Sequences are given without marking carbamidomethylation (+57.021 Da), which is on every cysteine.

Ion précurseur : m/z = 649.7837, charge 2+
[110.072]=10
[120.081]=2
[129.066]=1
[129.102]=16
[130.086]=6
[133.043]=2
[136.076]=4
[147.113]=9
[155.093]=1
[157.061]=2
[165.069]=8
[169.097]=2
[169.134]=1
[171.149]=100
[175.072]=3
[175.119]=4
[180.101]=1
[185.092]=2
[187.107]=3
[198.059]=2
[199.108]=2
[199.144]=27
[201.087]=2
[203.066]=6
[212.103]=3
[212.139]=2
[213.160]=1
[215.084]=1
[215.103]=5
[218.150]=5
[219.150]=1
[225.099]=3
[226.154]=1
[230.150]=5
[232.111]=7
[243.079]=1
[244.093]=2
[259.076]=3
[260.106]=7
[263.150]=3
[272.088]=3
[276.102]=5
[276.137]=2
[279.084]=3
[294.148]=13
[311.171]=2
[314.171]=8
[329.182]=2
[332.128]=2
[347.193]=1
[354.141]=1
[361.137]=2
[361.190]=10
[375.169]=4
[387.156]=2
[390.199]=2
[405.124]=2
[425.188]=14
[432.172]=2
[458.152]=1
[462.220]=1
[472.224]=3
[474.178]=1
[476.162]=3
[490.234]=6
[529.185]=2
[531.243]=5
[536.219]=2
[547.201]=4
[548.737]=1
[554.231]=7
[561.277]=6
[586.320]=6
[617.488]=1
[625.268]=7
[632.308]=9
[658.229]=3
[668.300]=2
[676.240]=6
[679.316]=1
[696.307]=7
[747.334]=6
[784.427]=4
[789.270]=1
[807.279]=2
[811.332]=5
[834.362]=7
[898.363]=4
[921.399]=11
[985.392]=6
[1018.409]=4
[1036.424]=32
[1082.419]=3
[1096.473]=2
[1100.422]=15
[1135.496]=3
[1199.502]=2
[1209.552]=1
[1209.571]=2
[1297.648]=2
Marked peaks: 147.11 -> y1 +K, 294.15 -> y2 +M(+15.99), 425.19 -> y3 +M, 554.23 -> y4 +E, 625.27 -> y5 +A, 696.31 -> y6 +A, 811.33 -> y7 +D, 898.36 -> y8 +S, 985.39 -> y9 +S, 1100.42 -> y10 +D, 1199.50 -> y11 +V, 199.14 -> b2 +VV, 314.17 -> b3 +D, 129.10 -> y1-H2O, 130.09 -> y1-NH3, 230.15 -> y2-CH4SO, 276.14 -> y2-H2O, 361.19 -> y3-CH4SO, 490.23 -> y4-CH4SO, 536.22 -> y4-H2O, 632.31 -> y6-CH4SO, 747.33 -> y7-CH4SO, 834.36 -> y8-CH4SO, 921.40 -> y9-CH4SO, 1036.42 -> y10-CH4SO, 1082.42 -> y10-H2O, 1135.50 -> y11-CH4SO, 171.15 -> a2, 157.06 -> int. SS-H2O, 175.07 -> int. SS, 187.11 -> int. VD-CO, 201.09 -> int. AE, 203.07 -> int. DS, 215.10 -> int. VD, 279.08 -> int. MM(+15.99), 332.13 -> int. AEM, 361.14 -> int. SSDA, 405.12 -> int. DSSD
Match: VVDSSDAAEMM(+15.99)K (0.98)
Modifications: oxidation on M11
Calculated monoisotopic mass: 1297.5530 Da
Error: -0.1 ppm
Matched intensity: 68%
Backbone bonds with an ion: 11 of 11
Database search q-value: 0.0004
Residues the ladder does not order: none

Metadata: The study's record names Spodoptera frugiperda and Trichoplusia ni. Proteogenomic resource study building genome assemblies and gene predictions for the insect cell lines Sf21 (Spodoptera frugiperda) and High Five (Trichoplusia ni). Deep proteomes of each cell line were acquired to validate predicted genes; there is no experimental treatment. Sample conditions: strain: Sf21; material: cells; extract: tryptic peptides, high pH reversed-phase prefractionated; method: MaxQuant Andromeda peak list, HCD FTMS. The proteins were cleaved with trypsin. Fragment m/z values are singly charged equivalents where a charge could be assigned, and as recorded otherwise.